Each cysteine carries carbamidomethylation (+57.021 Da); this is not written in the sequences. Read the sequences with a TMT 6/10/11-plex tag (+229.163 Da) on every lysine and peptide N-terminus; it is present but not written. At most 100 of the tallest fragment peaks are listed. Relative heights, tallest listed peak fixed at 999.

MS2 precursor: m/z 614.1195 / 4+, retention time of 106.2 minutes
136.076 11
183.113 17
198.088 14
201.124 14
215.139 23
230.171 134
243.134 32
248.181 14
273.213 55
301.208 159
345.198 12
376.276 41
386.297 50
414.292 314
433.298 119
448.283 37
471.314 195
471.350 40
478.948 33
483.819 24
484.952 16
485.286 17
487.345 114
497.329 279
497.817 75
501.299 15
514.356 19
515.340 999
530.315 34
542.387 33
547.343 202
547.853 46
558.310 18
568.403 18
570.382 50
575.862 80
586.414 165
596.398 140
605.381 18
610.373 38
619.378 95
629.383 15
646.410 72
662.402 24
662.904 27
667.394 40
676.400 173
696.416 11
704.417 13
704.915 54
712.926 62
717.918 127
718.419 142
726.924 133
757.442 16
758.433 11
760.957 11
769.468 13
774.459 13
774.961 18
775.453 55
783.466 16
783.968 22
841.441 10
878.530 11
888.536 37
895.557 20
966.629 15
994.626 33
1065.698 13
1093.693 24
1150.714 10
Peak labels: y1 +K at 376.28; y2 +G at 433.30; y3 +N at 547.34; y4 +V at 646.41; y5 +E at 775.45; y6 +I at 888.54; b1 +D at 345.20; b2 +R at 501.30; b6 at 895.56; b6^2 at 448.28; b7 +V at 994.63; b7^2 at 497.82; b8 +V at 1093.69; b9 +G at 1150.71; b9^2 at 575.86; b10^2 +S at 619.38; b11^2 +N at 676.40; b12^2 +T at 726.92; b13^2 +I at 783.47; y3-17 at 530.32; y4-17 at 629.38; y5-18 at 757.44; y5-17 at 758.43; b6-17 at 878.53; b10-18^2 at 610.37; b11-18^2 at 667.39; b12-18^2 at 717.92; b13-18^2 at 774.46; a7 at 966.63; a8 at 1065.70; whole tag at 230.17; b12-18^2 M+1 at 718.42; b13-18^2 M+1 at 774.96; b13^2 M+1 at 783.97
Candidate sequences:
  DRLPLAVVGSNTIIEVNGK, probability 99%
Modifications: only the fixed ones
Monoisotopic mass: 2452.4419 Da
Matched intensity: 38%
Backbone bonds with an ion: 15 of 18
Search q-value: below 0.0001
Precursor neutral mass: 2452.449 Da

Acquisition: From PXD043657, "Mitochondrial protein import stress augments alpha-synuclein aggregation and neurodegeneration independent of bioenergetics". Taxon: Mus musculus. Sample details: material: spinal cord, Triton X-100 insoluble fraction; extract: 0.5% Triton X-100 insoluble fraction. The peptides come from proteins digested with trypsin. The spectra were recorded on Orbitrap Fusion Lumos.